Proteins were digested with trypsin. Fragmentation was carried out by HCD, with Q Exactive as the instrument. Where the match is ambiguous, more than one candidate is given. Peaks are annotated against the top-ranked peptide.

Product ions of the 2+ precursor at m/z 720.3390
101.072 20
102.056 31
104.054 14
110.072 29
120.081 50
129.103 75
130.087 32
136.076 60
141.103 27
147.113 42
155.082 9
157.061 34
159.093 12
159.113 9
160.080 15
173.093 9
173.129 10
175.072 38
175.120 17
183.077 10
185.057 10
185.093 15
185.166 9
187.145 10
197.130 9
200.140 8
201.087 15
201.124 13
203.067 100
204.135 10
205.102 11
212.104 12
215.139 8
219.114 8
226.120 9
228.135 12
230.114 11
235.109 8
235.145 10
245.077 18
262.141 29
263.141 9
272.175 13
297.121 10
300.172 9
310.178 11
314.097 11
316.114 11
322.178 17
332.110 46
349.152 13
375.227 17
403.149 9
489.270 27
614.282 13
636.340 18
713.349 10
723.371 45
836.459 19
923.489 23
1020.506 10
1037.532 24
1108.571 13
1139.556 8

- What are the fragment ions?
  147.11	y1
262.14	y2
375.23	y3
489.27	y4
636.34	y5
723.37	y6
836.46	y7
923.49	y8
1037.53	y9
1108.57	y10
203.07	b2
332.11	b3
403.15	b4
129.10	y1-H2O
130.09	y1-NH3
1020.51	y9-NH3
185.06	b2-H2O
314.10	b3-H2O
175.07	a2
173.09	internal EA-CO
173.13	internal SL-CO
183.08	internal EA-H2O
200.14	internal NL-CO
201.09	internal EA
201.12	internal SL
228.14	internal NL
235.11	internal SF
245.08	internal DE
316.11	internal DEA
349.15	internal SFN
102.06	immonium E
120.08	immonium F

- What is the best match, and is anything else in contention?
  1. SDEANSLSFNLDK	high

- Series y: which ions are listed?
  y1, y2, y3, y4, y5, y6, y7, y8, y9 and y10.

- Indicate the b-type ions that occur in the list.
  b2, b3 and b4.